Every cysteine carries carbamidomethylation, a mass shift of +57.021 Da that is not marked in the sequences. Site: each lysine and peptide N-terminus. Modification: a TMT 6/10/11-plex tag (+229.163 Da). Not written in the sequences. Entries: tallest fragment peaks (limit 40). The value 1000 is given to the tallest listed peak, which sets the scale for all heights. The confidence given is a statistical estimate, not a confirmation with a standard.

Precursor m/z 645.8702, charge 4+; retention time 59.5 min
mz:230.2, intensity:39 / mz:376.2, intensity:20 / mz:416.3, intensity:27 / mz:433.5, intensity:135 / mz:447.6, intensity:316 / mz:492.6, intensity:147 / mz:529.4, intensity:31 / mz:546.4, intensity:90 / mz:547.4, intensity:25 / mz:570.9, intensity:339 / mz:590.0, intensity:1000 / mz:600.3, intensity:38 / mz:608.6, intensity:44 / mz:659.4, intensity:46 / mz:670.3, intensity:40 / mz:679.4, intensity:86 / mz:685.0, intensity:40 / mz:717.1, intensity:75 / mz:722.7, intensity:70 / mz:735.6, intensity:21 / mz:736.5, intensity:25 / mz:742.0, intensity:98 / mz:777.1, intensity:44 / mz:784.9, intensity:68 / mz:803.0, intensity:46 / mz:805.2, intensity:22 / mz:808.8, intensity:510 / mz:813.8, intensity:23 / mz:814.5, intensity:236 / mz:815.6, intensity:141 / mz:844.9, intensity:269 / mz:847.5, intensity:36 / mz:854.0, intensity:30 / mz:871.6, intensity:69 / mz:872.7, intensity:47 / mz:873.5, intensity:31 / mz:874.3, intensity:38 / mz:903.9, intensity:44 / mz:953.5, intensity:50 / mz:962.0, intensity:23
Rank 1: WLAVDYENVRPDIVLLGK + a sodium ion in place of a proton (+21.982 Da) (site open) (prob. 0.90)
Taxon: Homo sapiens
Fragment matches: 376.2: y1+, 546.4: y3+, 659.4: y4+, 871.6: y6+, 492.6: y11+++, 590.0: y13+++, 600.3: b3+, 814.5: b5+, 547.4: y3+ iso1, 815.6: b5+ iso1, 872.7: y6+ iso1

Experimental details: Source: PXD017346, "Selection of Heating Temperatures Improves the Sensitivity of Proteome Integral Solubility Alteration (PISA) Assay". This one is from Homo sapiens. Sample conditions: material: cell line lysate. Protease for the digest: trypsin. Which instrument and fragmentation? Orbitrap Fusion and CID. Fragment tolerance: 0.5 m/z.